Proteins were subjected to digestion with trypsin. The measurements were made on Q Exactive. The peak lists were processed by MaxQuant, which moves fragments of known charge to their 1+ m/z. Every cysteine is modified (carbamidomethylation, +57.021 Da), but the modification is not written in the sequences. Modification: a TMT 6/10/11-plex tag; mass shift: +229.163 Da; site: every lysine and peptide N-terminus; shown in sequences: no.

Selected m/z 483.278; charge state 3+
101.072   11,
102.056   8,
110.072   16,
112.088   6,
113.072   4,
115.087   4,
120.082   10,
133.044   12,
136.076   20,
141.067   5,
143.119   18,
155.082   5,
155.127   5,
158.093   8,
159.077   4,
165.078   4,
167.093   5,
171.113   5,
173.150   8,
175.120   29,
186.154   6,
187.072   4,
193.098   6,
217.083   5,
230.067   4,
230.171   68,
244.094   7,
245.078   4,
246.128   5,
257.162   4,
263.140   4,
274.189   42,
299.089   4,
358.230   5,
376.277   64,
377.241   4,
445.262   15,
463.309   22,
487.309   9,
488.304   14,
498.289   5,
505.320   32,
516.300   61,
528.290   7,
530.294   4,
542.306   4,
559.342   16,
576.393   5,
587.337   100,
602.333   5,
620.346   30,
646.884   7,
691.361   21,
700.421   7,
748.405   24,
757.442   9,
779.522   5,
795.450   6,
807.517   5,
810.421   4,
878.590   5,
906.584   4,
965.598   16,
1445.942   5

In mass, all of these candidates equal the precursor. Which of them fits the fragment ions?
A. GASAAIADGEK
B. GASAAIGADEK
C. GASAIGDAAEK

B, GASAAIGADEK.

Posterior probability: 99%
Peak annotations:
102.056 imm E
141.067 int. AS-H2O
143.119 int. IG-CO
159.077 int. AS
171.113 int. IG
187.072 int. AD
217.083 int. DE-CO
230.171 tag ion
244.094 int. GAD
245.078 int. DE
358.230 b2
376.277 y1
445.262 b3
487.309 y2-H2O
488.304 a4
498.289 b4-H2O
505.320 y2
516.300 b4
559.342 a5
587.337 b5
602.333 y3-H2O
620.346 y3
700.421 b6
748.405 y5
757.442 b7